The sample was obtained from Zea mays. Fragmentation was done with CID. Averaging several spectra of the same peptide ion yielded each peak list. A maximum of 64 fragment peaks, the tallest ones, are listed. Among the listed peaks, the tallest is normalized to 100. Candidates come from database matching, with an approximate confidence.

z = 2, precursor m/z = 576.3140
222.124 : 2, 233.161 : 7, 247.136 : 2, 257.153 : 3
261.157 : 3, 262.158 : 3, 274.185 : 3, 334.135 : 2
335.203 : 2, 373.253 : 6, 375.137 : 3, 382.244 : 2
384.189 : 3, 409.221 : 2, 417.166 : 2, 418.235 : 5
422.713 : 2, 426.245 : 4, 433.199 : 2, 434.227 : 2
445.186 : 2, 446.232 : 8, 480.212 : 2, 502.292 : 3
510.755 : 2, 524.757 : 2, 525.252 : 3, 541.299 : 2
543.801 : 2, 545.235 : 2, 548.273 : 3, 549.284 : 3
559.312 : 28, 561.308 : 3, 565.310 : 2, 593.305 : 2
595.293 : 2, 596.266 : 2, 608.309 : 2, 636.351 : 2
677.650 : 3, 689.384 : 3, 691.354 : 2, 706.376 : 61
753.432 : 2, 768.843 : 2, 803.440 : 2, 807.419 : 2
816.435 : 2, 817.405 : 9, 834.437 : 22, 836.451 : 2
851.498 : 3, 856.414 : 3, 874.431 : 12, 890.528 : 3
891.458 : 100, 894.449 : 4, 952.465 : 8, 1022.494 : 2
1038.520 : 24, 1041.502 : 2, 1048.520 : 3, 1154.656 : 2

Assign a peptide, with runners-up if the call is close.
LFGQFGEVVR 0.99

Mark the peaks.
{"233.16": "a2", "257.15": "y2-NH3", "261.16": "b2", "274.19": "y2", "334.14": "int(FGE)", "373.25": "y3", "418.24": "a4", "433.20": "int(FGEV)", "446.23": "b4", "480.21": "int(FGQF)", "502.29": "y4", "510.76": "y9-H2O²⁺", "541.30": "y5-H2O", "559.31": "y5", "565.31": "a5", "593.31": "b5", "706.38": "y6", "816.44": "y7-H2O", "817.41": "y7-NH3", "834.44": "y7", "874.43": "y8-NH3", "891.46": "y8", "1038.52": "y9"}

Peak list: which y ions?
y2, y3, y4, y5, y6, y7, y8 and y9.

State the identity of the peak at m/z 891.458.
m/z 891.458 is due to y8, that is, the last 8 residues (GQFGEVVR), charge 1+.